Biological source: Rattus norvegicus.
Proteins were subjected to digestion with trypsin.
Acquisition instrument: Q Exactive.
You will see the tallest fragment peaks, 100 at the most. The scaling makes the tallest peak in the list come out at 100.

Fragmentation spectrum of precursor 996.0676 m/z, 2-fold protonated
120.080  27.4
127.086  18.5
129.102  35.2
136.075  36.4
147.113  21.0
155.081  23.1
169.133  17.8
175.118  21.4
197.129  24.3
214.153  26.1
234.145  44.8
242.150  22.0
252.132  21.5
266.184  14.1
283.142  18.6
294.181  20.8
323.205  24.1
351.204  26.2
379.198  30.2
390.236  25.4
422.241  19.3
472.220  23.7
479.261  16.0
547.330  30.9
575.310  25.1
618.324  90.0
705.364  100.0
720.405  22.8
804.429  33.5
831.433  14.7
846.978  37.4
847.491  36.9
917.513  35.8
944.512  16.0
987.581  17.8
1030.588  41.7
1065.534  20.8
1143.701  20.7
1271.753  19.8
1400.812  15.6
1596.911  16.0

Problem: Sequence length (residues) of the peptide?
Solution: Its length is 19 residues.

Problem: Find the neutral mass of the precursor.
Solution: Using (m/z − 1.00728) × 2, the mass is 1990.121 Da.

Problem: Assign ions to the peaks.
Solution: [(127.086, "internal GP-CO"), (129.102, "y_1-H2O"), (147.113, "y_1"), (155.081, "internal GP"), (169.133, "internal PV-CO"), (197.129, "internal PV"), (214.153, "a_2"), (234.145, "y_2"), (242.150, "b_2"), (294.181, "internal PPV"), (351.204, "internal GPPV"), (379.198, "b_4-NH3"), (390.236, "y_4"), (422.241, "internal PPVQ"), (472.220, "internal PMGVS"), (618.324, "y_6"), (705.364, "y_7"), (720.405, "b_7"), (804.429, "y_8"), (831.433, "b_8-NH3"), (917.513, "y_9"), (944.512, "b_9-NH3"), (1030.588, "y_10"), (1271.753, "y_12")]

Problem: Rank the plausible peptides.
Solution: QLGPPVQQIILVSPMGVSK, probability 99%

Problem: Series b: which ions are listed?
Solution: b2 and b7.

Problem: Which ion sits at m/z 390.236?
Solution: The peak at m/z 390.236 is the ion y_4, which here means the last 4 residues (GVSK), charge 1+.